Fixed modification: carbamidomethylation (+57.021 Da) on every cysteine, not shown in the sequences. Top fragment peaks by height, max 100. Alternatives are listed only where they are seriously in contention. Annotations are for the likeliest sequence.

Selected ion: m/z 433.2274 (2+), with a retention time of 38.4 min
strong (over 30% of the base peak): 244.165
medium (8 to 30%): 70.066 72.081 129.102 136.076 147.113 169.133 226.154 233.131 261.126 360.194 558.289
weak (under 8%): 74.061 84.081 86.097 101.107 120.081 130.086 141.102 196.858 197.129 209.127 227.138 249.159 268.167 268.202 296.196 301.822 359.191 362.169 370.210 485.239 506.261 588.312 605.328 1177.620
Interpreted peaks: y2 = 244.165 | a2 = 233.131 | b2 = 261.126 | b3 = 360.194 | y2-H2O = 226.154 | y1-H2O = 129.102 | y1 = 147.113 | imm(P) = 70.066 | b5-CH4SO = 558.289 | imm(V) = 72.081 | imm(L/I) = 86.097 | imm(K-NH3) = 84.081 | y5 = 605.328 | b3-CH4SO = 296.196 | y4 = 506.261 | imm(K) = 101.107 | imm(F) = 120.081 | b2-CH4SO = 197.129 | y1-NH3 = 130.086 | VFD internal = 362.169 | y2-NH3 = 227.138 | y3 = 359.191
Sequences that fit: {"M(ox)LVFDPK": "99%"}
Molecular formula: C40H64N8O11S
Monoisotopic mass: 864.4415 Da
Error: -1.5 ppm
Backbone bonds with an ion: 5 of 6
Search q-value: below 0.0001
Protein's organism: Sordaria macrospora
Precursor neutral mass: 864.440 Da

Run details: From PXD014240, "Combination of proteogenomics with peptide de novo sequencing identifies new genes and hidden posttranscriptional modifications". Biological source: Sordaria macrospora. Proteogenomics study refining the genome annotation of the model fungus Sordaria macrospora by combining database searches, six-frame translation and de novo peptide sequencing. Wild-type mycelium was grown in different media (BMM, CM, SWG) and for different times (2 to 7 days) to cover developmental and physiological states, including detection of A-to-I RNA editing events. Recorded for this sample: strain: R19027 (wild type); genotype: wild type; genome: PRJNA391581; material: mycelium; time: 7 days; medium: BMM liquid medium; method: trypsin digestion, pH 8. Enzyme: trypsin.